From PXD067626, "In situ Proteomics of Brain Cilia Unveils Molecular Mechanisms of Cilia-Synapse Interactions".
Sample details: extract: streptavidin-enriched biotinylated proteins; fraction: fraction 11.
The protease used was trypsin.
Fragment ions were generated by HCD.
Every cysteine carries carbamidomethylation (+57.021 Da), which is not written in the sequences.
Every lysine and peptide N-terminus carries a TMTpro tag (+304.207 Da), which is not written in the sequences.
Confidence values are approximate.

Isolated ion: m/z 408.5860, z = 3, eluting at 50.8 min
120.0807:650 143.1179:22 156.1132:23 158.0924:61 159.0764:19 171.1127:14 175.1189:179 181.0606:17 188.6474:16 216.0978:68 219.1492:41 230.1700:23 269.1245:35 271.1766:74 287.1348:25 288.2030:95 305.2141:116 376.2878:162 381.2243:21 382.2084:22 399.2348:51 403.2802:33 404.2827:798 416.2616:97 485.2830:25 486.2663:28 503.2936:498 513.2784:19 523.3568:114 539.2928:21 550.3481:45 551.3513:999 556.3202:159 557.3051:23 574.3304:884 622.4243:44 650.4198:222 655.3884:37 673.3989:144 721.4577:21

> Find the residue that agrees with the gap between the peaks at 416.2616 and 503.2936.
Difference 87.0320, in line with serine (S) (residue mass 87.0320).

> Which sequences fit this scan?
VFVASQLR
ID confidence: very strong, 99%
Other possibilities: none close

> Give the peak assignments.
120.0807 -> imm F; 143.1179 -> int(VA-CO); 158.0924 -> y1-NH3; 159.0764 -> int(AS); 171.1127 -> int(VA); 175.1189 -> y1; 216.0978 -> int(SQ); 269.1245 -> int(ASQ-H2O); 271.1766 -> y2-NH3; 287.1348 -> int(ASQ); 288.2030 -> y2; 305.2141 -> tag ion; 376.2878 -> a1; 399.2348 -> y3-NH3; 404.2827 -> b1; 416.2616 -> y3; 485.2830 -> y4-H2O; 486.2663 -> y4-NH3; 503.2936 -> y4; 523.3568 -> a2; 551.3513 -> b2; 556.3202 -> y5-H2O; 557.3051 -> y5-NH3; 574.3304 -> y5; 622.4243 -> a3; 650.4198 -> b3; 655.3884 -> y6-H2O; 673.3989 -> y6; 721.4577 -> b4